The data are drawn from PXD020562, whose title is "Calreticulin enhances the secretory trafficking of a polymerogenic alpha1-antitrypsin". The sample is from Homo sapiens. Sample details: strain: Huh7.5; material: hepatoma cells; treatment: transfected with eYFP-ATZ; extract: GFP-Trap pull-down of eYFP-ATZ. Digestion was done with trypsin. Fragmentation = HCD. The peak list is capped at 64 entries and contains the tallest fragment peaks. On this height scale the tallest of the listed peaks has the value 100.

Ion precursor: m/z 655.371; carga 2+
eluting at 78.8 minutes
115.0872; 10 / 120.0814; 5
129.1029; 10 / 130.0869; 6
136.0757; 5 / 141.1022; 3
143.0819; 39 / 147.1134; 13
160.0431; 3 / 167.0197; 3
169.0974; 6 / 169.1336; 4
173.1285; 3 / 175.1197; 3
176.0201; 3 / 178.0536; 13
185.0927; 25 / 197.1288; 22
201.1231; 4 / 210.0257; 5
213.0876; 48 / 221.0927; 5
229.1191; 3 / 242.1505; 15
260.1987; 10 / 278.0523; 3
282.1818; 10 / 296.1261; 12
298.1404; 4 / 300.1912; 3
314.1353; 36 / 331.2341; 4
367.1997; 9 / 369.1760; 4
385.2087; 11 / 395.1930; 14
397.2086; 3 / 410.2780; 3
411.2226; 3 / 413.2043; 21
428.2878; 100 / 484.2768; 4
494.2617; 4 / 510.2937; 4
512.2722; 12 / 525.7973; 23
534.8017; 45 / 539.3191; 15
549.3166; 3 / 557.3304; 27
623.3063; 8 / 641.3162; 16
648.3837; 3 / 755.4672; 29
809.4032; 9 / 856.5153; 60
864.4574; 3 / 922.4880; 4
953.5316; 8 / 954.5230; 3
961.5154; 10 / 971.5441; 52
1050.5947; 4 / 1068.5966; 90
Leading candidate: AAVPDTVVEPALK (prob. 99%)
PTMs: none; Formula: C59H100N14O19; Cleavages seen: 10 of 12; Protein: Villin-1 (VIL1, P09327); Protein positions: 238-250; Taxon: Homo sapiens; Measured neutral mass: 1308.727 Da
Explained peaks: y4 at 428.29; y10 at 1068.60; y8 at 856.52; y9 at 971.54; int PD at 213.09; y10++ at 534.80; b2 at 143.08; int PDT at 314.14; y7 at 755.47; y5 at 557.33; int PD-CO at 185.09; y10-H2O++ at 525.80; int VP at 197.13; int VPDT at 413.20; int PDTVVE at 641.32; b3 at 242.15; y5-H2O at 539.32; y1 at 147.11; int PDT-H2O at 296.13; int PDTVV at 512.27; y2 at 260.20; int PAL at 282.18; a2 at 115.09; y1-H2O at 129.10; y9-H2O at 953.53; int PA at 169.10; y1-NH3 at 130.09; y10-H2O at 1050.59; int VP-CO at 169.13; y3 at 331.23; int EPA at 298.14; int TV at 201.12; int TVV at 300.19; int EPAL at 411.22; int PA-CO at 141.10; int VE at 229.12; y9-NH3 at 954.52; y4-H2O at 410.28; int TV-CO at 173.13; int VEPA at 397.21